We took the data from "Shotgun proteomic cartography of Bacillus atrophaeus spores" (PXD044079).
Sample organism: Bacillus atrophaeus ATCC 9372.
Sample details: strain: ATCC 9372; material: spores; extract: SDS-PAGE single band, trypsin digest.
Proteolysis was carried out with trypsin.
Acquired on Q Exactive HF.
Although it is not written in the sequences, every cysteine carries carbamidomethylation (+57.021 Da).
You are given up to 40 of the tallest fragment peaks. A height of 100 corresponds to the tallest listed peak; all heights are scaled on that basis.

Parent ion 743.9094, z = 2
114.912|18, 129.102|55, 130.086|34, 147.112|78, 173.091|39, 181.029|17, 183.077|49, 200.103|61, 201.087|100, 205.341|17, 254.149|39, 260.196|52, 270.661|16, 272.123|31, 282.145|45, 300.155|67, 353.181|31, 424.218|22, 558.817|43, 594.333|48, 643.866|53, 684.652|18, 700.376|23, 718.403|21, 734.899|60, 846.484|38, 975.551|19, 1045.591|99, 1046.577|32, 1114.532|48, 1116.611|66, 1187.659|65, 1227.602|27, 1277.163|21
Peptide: EAVAAAQKETDIIK (confidence 99%)
PTMs: none
Monoisotopic mass: 1485.8039 Da
Bonds covered: 9 of 13
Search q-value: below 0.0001
Precursor neutral mass: 1485.804 Da
Ions assigned:
114.912|18 (n/a), 129.102|55 (y1-H2O), 130.086|34 (y1-NH3), 147.112|78 (y1), 173.091|39 (a2), 181.029|17 (n/a), 183.077|49 (b2-H2O), 200.103|61 (int(AQ)), 201.087|100 (b2), 205.341|17 (n/a), 254.149|39 (n/a), 260.196|52 (y2), 270.661|16 (n/a), 272.123|31 (n/a), 282.145|45 (b3-H2O), 300.155|67 (b3), 353.181|31 (b4-H2O), 424.218|22 (b5-H2O), 558.817|43 (y10++), 594.333|48 (y11++), 643.866|53 (y12++), 684.652|18 (n/a), 700.376|23 (y6-H2O), 718.403|21 (y6), 734.899|60 (precursor-H2O++), 846.484|38 (y7), 975.551|19 (n/a), 1045.591|99 (y9), 1046.577|32 (n/a), 1114.532|48 (b11), 1116.611|66 (y10), 1187.659|65 (y11), 1227.602|27 (b12), 1277.163|21 (n/a)